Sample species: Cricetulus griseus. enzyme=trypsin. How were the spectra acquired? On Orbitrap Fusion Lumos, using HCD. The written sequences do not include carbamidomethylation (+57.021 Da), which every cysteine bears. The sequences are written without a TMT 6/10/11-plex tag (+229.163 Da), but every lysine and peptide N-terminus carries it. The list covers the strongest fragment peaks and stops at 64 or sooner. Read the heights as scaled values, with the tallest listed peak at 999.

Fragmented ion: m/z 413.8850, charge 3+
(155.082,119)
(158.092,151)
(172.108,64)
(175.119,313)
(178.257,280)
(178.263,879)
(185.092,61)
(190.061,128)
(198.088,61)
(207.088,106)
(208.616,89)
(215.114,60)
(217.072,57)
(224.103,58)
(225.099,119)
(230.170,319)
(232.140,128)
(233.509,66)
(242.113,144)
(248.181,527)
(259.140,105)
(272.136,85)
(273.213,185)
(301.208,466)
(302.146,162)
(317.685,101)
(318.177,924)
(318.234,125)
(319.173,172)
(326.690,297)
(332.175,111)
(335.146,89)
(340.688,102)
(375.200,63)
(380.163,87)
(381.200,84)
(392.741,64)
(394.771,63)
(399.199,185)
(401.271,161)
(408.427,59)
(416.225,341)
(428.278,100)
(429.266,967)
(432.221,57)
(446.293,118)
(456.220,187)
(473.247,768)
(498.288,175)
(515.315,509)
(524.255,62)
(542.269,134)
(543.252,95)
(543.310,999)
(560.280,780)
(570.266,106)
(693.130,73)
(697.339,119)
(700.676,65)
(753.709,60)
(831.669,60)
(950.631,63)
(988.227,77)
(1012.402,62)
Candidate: AQNHSGPSGR [99%]
Modifications: only the fixed ones
Molecular formula: C47[13C]4H83N18[15N]O17
Theoretical neutral mass: 1238.6319 Da
Precursor mass error: +1.0 ppm
Bonds covered: 9 of 9
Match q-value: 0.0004
Observed mass: 1238.633 Da
Stretches of unproven order: none
Peak assignments: 155.082 -> internal GP, 158.092 -> y1-NH3, 175.119 -> y1, 185.092 -> internal PS, 207.088 -> internal HS-H2O, 208.616 -> y4++, 215.114 -> y2-NH3, 224.103 -> internal SGP-H2O, 225.099 -> internal HS, 230.170 -> tag ion, 232.140 -> y2, 242.113 -> internal SGP, 273.213 -> a1, 301.208 -> b1, 302.146 -> y3-NH3, 319.173 -> y3, 332.175 -> b4-NH3++, 340.688 -> b4++, 375.200 -> b5-H2O++, 399.199 -> y4-NH3, 401.271 -> a2, 416.225 -> y4, 429.266 -> b2, 456.220 -> y5-NH3, 473.247 -> y5, 515.315 -> a3, 542.269 -> y6-H2O, 543.252 -> y6-NH3, 543.310 -> b3, 560.280 -> y6, 697.339 -> y7